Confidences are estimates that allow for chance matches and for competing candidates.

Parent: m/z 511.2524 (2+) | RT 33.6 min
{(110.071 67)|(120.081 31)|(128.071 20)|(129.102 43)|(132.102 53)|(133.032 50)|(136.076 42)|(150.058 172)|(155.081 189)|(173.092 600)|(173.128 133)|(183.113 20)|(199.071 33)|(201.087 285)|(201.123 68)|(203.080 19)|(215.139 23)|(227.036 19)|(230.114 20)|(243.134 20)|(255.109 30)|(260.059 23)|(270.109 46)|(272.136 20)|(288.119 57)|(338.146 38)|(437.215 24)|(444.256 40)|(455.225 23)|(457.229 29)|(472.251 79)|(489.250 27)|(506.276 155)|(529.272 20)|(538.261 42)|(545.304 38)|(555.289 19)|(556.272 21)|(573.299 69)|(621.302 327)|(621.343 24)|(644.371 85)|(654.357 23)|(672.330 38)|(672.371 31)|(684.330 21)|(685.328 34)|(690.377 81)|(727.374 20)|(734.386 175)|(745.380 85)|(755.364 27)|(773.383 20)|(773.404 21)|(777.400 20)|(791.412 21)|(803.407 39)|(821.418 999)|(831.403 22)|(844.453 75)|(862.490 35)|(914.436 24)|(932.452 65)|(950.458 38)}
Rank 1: AESIDRTVM (firm, 99%)
Modified residues: none | Chemical formula: C41H72N12O16S | Monoisotopic mass: 1020.4910 Da | Mass error: -0.7 ppm | Bond coverage: 8 of 8 | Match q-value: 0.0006 | Protein match: Amino acid transporter heavy chain SLC3A1 (SLC3A1, Q07837) | Measured neutral mass: 1020.490 Da | Residues the ladder does not order: none
Explained peaks: {"821.418": "y7", "173.092": "a2", "621.302": "y5", "201.087": "b2", "734.386": "y6", "150.058": "y1", "506.276": "y4", "173.128": "internal-SI-CO", "745.380": "a7", "472.251": "internal-SIDR", "201.123": "internal-SI", "932.452": "y8-H2O", "288.119": "b3", "270.109": "b3-H2O", "803.407": "y7-H2O", "950.458": "y8", "672.330": "b6", "489.250": "y4-NH3", "755.364": "b7-H2O", "183.113": "internal-SI-H2O", "272.136": "internal-DR", "773.383": "b7"}

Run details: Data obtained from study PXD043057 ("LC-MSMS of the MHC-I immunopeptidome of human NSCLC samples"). The sample material stems from Homo sapiens. Sample details: material: lung tumor tissue; clinical group: non-small cell lung carcinoma; extract: MHC class I immunoprecipitation (W6/32), eluted peptides. The experiment did not involve protease digestion of the sample. Data acquired on orbitrap.